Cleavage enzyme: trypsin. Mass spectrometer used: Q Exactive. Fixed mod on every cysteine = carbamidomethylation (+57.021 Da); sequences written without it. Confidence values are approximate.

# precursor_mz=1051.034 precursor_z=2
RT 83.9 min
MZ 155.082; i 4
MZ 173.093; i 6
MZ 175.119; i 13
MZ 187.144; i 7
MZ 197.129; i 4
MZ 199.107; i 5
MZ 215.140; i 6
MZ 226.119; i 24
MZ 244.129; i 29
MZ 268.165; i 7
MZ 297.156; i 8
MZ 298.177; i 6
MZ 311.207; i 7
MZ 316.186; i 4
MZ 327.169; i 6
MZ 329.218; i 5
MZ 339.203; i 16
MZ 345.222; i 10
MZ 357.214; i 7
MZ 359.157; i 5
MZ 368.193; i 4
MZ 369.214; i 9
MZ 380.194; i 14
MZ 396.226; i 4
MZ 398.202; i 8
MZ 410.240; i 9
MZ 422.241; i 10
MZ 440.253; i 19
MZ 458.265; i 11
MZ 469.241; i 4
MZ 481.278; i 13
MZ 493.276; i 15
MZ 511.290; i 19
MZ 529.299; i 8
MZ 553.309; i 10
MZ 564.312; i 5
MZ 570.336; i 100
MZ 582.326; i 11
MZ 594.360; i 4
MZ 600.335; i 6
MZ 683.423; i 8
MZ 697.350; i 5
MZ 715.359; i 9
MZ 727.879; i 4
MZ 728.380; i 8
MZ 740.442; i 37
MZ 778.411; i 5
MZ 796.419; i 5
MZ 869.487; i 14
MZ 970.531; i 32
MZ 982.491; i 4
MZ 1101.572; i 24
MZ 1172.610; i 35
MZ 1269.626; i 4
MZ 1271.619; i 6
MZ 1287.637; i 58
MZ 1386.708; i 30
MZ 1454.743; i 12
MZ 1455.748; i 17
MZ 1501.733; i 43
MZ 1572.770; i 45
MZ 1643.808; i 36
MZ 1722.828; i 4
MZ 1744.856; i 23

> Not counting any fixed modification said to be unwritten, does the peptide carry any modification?
None to report.

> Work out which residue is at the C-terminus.
That is arginine (R).

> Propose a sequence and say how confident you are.
1. AATLTAADVDAMTEGLPQGLR	0.99

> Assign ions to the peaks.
[(155.082, "AT-H2O internal"), (173.093, "AT internal"), (175.119, "y1+"), (187.144, "TL-CO internal"), (197.129, "TL-H2O internal"), (215.140, "TL internal"), (226.119, "b3-H2O+"), (244.129, "b3+"), (268.165, "GLP internal"), (298.177, "TLT-H2O internal"), (316.186, "TLT internal"), (329.218, "a4+"), (339.203, "b4-H2O+"), (345.222, "y3+"), (357.214, "b4+"), (359.157, "TAAD internal"), (396.226, "GLPQ internal"), (440.253, "b5-H2O+"), (458.265, "b5+"), (511.290, "b6-H2O+"), (529.299, "b6+"), (553.309, "y5-NH3+"), (570.336, "y5+"), (582.326, "b7-H2O+"), (600.335, "b7+"), (683.423, "y6+"), (697.350, "b8-H2O+"), (715.359, "b8+"), (740.442, "y7+"), (796.419, "b9-H2O+"), (869.487, "y8+"), (970.531, "y9+"), (982.491, "b11-H2O+"), (1101.572, "y10+"), (1172.610, "y11+"), (1269.626, "y12-H2O+"), (1287.637, "y12+"), (1386.708, "y13+"), (1501.733, "y14+"), (1572.770, "y15+"), (1643.808, "y16+"), (1744.856, "y17+")]

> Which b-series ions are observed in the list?
b3, b4, b5, b6, b7 and b8.

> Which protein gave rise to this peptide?
non-specific serine/threonine protein kinase (MXAN_2177, Q1DAC3), residues 317 to 337.